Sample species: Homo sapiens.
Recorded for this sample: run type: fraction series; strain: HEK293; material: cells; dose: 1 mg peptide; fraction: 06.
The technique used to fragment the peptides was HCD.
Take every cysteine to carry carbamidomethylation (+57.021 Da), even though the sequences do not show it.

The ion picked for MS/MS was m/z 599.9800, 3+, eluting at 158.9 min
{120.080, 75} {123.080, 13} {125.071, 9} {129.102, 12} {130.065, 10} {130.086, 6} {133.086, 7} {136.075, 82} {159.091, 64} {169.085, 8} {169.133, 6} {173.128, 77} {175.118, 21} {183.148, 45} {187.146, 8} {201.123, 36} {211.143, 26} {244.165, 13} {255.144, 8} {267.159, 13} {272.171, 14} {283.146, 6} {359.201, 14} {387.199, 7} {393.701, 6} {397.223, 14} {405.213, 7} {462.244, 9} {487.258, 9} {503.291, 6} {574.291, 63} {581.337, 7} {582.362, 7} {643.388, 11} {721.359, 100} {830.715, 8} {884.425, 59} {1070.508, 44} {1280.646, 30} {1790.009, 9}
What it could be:
1. SLFGIPLWYFSQSPR (0.99)
Modifications: none
Chemical formula: C88H124N20O21
Theoretical neutral mass: 1796.9250 Da
Bonds covered: 11 of 14
Source protein: SUN domain-containing protein 1 (SUN1, O94901)
Precursor neutral mass: 1796.918 Da
Peak identities: 175.118 [y1], 272.171 [y2], 359.201 [y3], 487.258 [y4], 574.291 [y5], 721.359 [y6], 884.425 [y7], 1070.508 [y8], 1280.646 [y10], 201.123 [b2], 405.213 [b4], 255.144 [y2-NH3], 387.199 [b4-H2O], 173.128 [a2], 183.148 [IP-CO internal], 211.143 [IP internal], 397.223 [PLW internal], 120.080 [imm(F)], 136.075 [imm(Y)], 159.091 [imm(W)]